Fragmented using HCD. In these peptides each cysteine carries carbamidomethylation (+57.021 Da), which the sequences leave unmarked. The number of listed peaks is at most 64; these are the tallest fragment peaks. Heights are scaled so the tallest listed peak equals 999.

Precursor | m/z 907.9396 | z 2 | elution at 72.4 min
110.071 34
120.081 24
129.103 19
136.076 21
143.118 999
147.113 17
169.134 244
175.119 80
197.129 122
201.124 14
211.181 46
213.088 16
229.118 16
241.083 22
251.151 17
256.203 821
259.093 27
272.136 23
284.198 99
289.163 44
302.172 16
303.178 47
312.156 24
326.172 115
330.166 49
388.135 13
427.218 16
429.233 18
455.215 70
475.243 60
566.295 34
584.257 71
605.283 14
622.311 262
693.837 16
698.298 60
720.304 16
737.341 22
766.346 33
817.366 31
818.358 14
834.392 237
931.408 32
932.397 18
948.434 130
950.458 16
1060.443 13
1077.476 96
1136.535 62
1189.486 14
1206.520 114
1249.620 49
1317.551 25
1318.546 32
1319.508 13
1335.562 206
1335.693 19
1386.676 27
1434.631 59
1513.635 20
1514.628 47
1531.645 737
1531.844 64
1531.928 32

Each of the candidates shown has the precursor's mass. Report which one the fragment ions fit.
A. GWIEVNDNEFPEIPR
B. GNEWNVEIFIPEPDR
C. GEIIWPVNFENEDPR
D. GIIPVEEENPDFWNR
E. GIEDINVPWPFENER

Answer: D
Totals of matched b and y ions: 1 for A, 1 for B, 1 for C, 13 for D and 1 for E.

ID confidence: 0.99
Fragment assignments: 120.08 -> immonium F, 143.12 -> a2, 169.13 -> internal PV-CO, 175.12 -> y1, 197.13 -> internal PV, 201.12 -> internal VE-CO, 213.09 -> internal PD, 229.12 -> internal VE, 241.08 -> internal EE-H2O, 256.20 -> a3, 259.09 -> internal EE, 272.14 -> y2-NH3, 284.20 -> b3, 289.16 -> y2, 326.17 -> internal PVE, 388.14 -> internal EEE, 455.22 -> internal PVEE, 475.24 -> y3, 584.26 -> internal PVEEE, 605.28 -> y4-NH3, 622.31 -> y4, 698.30 -> internal PVEEEN, 720.30 -> y5-NH3, 737.34 -> y5, 766.35 -> y12²⁺, 817.37 -> y6-NH3, 834.39 -> y6, 931.41 -> y7-NH3, 948.43 -> y7, 1060.44 -> y8-NH3, 1077.48 -> y8, 1189.49 -> y9-NH3, 1206.52 -> y9, 1317.55 -> y10-H2O, 1318.55 -> y10-NH3, 1335.56 -> y10, 1434.63 -> y11